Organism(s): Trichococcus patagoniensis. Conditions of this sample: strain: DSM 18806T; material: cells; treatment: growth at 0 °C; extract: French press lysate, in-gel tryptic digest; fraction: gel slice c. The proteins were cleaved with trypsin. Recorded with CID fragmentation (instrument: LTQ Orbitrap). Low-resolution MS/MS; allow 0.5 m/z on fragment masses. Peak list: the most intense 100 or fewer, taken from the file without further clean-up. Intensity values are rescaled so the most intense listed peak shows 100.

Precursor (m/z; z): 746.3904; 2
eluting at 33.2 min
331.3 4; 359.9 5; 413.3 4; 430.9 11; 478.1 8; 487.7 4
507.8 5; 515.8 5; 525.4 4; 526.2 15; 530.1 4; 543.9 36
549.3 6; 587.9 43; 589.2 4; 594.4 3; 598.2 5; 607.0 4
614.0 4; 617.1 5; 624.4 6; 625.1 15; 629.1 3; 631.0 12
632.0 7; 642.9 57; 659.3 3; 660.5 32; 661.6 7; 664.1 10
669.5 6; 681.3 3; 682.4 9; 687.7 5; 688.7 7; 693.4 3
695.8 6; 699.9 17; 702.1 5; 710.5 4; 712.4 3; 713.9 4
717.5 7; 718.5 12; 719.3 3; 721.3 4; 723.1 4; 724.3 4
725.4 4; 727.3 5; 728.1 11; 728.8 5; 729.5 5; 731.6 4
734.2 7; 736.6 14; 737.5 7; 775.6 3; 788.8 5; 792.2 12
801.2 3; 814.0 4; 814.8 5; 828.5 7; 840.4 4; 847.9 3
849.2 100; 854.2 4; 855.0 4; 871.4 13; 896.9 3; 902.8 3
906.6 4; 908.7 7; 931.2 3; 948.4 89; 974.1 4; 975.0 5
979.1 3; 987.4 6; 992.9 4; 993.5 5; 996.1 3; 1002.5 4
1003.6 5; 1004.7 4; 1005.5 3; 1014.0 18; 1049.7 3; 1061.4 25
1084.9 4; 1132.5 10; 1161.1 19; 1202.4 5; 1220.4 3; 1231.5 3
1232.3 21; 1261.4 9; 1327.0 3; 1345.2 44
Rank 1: TEEAIVGQDAFALK (almost certain, 99%)
Modifications: none
Monoisotopic mass: 1490.7617 Da
Mass error: +3.1 ppm
Backbone bonds with an ion: 10 of 13
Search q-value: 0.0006
Protein: Pyruvate kinase (C8U37_10753, A0A2T5ILI6)
Measured neutral mass: 1490.766 Da
Ion assignments: 359.9 is b3+, 430.9 is b4+, 478.1 is y4+, 526.2 is b5-H2O+, 543.9 is b5+, 625.1 is b6-H2O+, 631.0 is y12++, 642.9 is b6+, 664.1 is y6+, 699.9 is b7+, 792.2 is y7+, 849.2 is y8+, 931.2 is y9-NH3+, 948.4 is y9+, 996.1 is b10-H2O+, 1014.0 is b10+, 1061.4 is y10+, 1132.5 is y11+, 1161.1 is b11+, 1232.3 is b12+, 1261.4 is y12+